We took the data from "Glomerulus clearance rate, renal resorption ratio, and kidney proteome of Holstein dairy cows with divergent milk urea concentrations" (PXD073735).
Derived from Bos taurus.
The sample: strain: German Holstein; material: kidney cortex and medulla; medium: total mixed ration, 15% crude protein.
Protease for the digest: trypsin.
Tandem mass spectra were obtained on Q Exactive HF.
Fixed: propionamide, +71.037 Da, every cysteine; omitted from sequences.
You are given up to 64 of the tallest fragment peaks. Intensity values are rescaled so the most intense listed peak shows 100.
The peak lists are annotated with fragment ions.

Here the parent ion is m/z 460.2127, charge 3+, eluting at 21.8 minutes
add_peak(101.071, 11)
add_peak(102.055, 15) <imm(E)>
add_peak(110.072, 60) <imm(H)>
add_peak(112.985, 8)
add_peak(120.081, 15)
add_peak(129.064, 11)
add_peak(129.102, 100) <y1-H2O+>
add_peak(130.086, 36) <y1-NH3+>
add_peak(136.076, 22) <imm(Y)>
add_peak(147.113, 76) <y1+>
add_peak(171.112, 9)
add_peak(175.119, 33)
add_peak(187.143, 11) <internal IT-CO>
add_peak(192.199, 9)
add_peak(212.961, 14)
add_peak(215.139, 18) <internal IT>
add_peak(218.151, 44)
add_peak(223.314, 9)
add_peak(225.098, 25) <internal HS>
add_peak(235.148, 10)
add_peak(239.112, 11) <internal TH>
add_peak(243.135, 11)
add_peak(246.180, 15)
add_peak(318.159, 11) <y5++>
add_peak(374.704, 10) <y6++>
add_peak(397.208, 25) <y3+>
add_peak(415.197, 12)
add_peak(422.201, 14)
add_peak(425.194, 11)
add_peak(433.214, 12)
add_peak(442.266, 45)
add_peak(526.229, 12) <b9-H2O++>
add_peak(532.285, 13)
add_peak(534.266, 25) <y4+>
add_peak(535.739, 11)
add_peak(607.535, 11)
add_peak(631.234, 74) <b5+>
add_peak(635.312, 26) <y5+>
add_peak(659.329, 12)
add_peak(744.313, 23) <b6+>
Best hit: DDREDITHSYK (99%)
Precursor mass error: +0.1 ppm; Share of listed intensity explained: 63%; Source protein: Protein-glutamine gamma-glutamyltransferase 2 (TGM2, P51176); Position in protein: 434-444; Protein's organism: Bos taurus; Measured neutral mass: 1377.616 Da; Order not shown by the fragments: D1-D5, S9-Y10